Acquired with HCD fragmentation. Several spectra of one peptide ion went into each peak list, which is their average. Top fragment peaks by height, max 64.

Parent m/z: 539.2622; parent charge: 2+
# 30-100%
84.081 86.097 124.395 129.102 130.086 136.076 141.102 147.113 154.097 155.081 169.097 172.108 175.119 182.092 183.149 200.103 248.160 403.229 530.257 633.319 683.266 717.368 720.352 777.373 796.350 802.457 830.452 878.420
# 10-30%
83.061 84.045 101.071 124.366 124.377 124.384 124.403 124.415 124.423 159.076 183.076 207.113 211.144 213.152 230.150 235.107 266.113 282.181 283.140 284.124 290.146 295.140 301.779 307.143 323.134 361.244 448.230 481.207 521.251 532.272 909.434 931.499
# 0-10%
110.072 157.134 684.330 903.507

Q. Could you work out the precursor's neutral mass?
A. Neutral mass: 1076.510 Da; formula: (m/z − 1.00728) × 2.

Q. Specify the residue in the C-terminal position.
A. Arginine, i.e. R.

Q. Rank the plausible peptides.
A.
#1 QATGSTEIDR [firm, 99%]

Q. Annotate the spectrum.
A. 84.045: imm. E-H2O; 86.097: imm. L/I; 101.071: a(1)+; 172.108: a(2)+; 175.119: y(1)+; 182.092: b(2)-H2O+; 183.076: b(2)-NH3+; 200.103: b(2)+; 283.140: b(3)-H2O+; 284.124: b(3)-NH3+; 290.146: y(2)+; 403.229: y(3)+; 530.257: parent-H2O++; 532.272: y(4)+; 633.319: y(5)+; 720.352: y(6)+; 777.373: y(7)+; 878.420: y(8)+

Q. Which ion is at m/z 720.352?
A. The ion y(6)+ accounts for m/z 720.352: the last 6 residues (STEIDR), charge 1+.

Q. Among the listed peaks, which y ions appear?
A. y1, y2, y3, y4, y5, y6, y7 and y8.